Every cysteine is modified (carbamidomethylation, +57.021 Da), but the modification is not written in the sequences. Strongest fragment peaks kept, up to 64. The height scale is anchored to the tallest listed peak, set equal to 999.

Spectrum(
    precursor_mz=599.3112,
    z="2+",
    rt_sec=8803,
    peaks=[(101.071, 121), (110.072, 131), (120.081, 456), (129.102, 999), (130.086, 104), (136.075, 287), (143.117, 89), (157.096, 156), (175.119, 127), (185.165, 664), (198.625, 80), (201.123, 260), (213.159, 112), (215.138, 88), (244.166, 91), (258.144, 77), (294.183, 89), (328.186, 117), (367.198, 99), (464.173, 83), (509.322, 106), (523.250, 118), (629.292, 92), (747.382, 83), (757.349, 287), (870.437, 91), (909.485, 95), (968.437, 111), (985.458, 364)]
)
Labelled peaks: {"y1-H2O": 129.102, "a2": 185.165, "imm(F)": 120.081, "y8": 985.458, "y6": 757.349, "internal LS": 201.123, "y4": 523.250, "b3": 328.186, "b2": 213.159, "y8-NH3": 968.437, "y1-NH3": 130.086, "y7": 870.437, "y2": 294.183, "internal SFND": 464.173}
Interpretation: VLDLSFNDFK
Match confidence: high
Molecular formula: C56H84N12O17
Share of listed intensity explained: 69%
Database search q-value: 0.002

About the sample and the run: The protease used was trypsin. Tandem mass spectra were obtained on Q Exactive.